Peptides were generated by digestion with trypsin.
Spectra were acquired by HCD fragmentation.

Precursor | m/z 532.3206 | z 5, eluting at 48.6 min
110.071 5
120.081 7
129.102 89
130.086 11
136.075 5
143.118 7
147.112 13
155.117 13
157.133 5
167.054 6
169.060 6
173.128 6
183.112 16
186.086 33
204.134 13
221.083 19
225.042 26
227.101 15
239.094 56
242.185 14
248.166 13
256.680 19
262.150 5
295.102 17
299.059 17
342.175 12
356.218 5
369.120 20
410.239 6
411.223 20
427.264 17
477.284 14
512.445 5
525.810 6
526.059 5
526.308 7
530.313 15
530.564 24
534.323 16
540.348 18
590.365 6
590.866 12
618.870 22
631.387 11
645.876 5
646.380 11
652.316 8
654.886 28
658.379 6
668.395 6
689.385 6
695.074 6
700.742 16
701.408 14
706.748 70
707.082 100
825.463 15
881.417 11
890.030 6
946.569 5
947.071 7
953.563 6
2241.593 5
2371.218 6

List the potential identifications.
{"LKGQIPEIKQTLEILKYMQKKK": "confident"}

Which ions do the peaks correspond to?
147.112 is y1, 825.463 is y6, 953.563 is y7, 477.284 is y7^2, 356.218 is y8^3, 590.365 is y9^2, 654.886 is y10^2, 890.030 is y14^2, 946.569 is y15^2, 631.387 is y15^3, 706.748 is y17^3, 242.185 is b2, 427.264 is b4, 540.348 is b5, 618.870 is b11^2, 129.102 is y1-18, 130.086 is y1-17, 645.876 is y10-18^2, 646.380 is y10-17^2, 410.239 is b4-17, 136.075 is imm. Y, 707.082 is y17^3 13C, 947.071 is y15^2 13C

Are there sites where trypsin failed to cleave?
5 missed, following K2, K9, K16, K20 and K21.